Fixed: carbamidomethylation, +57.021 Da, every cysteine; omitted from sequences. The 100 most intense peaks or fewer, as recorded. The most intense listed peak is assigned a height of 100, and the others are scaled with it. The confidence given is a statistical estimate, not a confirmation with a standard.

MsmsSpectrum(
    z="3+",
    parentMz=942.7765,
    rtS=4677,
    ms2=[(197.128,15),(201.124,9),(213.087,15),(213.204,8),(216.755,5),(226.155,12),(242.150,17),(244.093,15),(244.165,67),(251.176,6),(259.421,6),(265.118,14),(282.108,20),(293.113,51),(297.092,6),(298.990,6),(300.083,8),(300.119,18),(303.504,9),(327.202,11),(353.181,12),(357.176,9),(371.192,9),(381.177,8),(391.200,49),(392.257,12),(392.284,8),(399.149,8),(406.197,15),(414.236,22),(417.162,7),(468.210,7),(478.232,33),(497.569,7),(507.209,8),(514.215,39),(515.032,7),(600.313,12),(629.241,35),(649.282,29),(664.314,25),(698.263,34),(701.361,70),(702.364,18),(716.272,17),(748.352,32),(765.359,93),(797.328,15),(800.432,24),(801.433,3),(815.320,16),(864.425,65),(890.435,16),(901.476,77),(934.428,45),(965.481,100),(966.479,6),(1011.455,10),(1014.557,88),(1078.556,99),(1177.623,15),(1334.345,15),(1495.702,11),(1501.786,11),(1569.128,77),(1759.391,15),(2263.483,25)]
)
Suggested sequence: YELQDVWPDSVDDSVITVTWSM[Oxidation]PK
Conf.: 99%
Runners-up: none
Modifications: oxidation on M22
Theoretical neutral mass: 2825.3106 Da
Intensity explained: 76%
Cleavages seen: 14 of 23
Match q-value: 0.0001
Observed mass: 2825.308 Da
Order not fixed by the main ion series: Y1-E2, Q4-D5, P8-S14, P23-K24
Annotated peaks: y8 (965.481), y9 (1078.556), y6 (765.359), y9-CH4SO (1014.557), y8-CH4SO (901.476), y6-CH4SO (701.361), y2 (244.165), y7 (864.425), b2 (293.113), y3 (391.200), b7 (934.428), internal PDSVD (514.215), internal PDSVDD (629.241), y4 (478.232), b6 (748.352), b5 (649.282), y5 (664.314), y7-CH4SO (800.432), y4-CH4SO (414.236), internal PDS-H2O (282.108), y6-CH4SO+i (702.364), internal PDS (300.119), internal LQ (242.150), internal QD (244.093), b3 (406.197), y10 (1177.623), internal PD (213.087), a2 (265.118), y5-CH4SO (600.313), internal ELQ-H2O (353.181), y2-H2O (226.155), y3-CH4SO (327.202), internal LQD (357.176), internal ELQ (371.192), internal TV (201.124), internal DSVD (417.162), y8+i (966.479), y7-CH4SO+i (801.433)

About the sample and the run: In terms of species, the sample is from Schistosoma mansoni. Sample details: material: esophageal fragment; time: adult, 45 days after mouse infection. Digestion protease: trypsin.